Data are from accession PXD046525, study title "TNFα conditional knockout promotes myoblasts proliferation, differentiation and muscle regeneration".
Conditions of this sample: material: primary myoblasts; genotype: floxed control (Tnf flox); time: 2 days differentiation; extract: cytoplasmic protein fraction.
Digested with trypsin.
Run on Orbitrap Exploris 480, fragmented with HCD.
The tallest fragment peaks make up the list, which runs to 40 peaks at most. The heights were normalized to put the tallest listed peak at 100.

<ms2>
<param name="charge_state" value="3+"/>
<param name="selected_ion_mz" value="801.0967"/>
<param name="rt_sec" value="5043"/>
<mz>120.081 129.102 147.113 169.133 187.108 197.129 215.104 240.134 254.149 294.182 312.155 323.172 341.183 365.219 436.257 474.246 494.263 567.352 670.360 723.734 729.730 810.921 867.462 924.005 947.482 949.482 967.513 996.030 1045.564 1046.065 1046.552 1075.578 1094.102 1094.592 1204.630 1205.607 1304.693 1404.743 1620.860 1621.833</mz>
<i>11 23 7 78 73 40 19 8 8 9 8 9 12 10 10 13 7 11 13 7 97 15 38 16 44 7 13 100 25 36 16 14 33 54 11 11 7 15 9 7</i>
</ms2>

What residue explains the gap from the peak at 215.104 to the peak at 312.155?
Measured gap 97.051 versus residue mass 97.053: a match to proline (P).

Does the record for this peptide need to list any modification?
No, there is none to report.

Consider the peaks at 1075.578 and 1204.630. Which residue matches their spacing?
Difference 129.052, in line with glutamate (E) (residue mass 129.043).

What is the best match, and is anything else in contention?
DVPVGSIICITVEKPQDIEAFK
Probability correct: 99%

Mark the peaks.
{"120.081": "immonium F", "129.102": "y1-H2O", "147.113": "y1", "169.133": "int VP-CO", "187.108": "a2", "197.129": "int VP", "215.104": "b2", "254.149": "int PVG", "294.182": "y2", "312.155": "b3", "341.183": "int PVGS", "365.219": "y3", "474.246": "y8(2+)", "494.263": "y4", "567.352": "int PVGSII", "729.730": "y20(3+)", "810.921": "y14(2+)", "867.462": "y15(2+)", "924.005": "y16(2+)", "947.482": "y8", "967.513": "y17(2+)", "996.030": "y18(2+)", "1045.564": "y19(2+)", "1046.065": "y19(2+) M+1", "1075.578": "y9", "1094.102": "y20(2+)", "1204.630": "y10", "1404.743": "y12"}